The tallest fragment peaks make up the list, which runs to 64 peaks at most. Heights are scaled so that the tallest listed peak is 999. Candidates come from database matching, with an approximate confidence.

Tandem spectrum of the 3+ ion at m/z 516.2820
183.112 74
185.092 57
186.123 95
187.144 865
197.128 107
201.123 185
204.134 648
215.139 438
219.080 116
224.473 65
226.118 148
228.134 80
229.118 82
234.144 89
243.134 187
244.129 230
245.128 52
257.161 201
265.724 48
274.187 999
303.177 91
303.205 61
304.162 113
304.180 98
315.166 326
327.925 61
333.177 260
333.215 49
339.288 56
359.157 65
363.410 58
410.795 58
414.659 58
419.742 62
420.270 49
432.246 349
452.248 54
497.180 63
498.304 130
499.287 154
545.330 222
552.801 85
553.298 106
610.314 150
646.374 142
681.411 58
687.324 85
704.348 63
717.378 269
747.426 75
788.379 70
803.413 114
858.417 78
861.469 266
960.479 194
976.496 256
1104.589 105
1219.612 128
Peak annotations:
186.123  y2-H2O
187.144  a2
197.128  b2-H2O
201.123  internal-ID-CO
204.134  y2
215.139  b2
229.118  internal-ID
244.129  internal-DK
315.166  y3-H2O
333.177  y3
359.157  internal-DKD
432.246  y4
545.330  y5
552.801  y10(2+)
553.298  y10(2+) isotope
610.314  y11(2+)
646.374  y6
717.378  y13(2+)
747.426  y7
861.469  y8
976.496  y9
1104.589  y10
1219.612  y11
Sequence: ITIDKDNTTIVEGK, 99%
PTMs: none
Chemical formula: C66H115N17O25
Calculated monoisotopic mass: 1545.8250 Da
Precursor error: -0.5 ppm
Explained intensity: 58%
Cleavages seen: 12 of 13
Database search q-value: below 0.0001
Protein's organism: Chlorobaculum tepidum
Observed mass: 1545.824 Da
Stretches of unproven order: G13-K14

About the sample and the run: Species of origin: Chlorobaculum tepidum TLS. The sample: material: whole cell lysate; time: 20 hours post incubation. Proteolytic enzyme: trypsin. These are HCD spectra.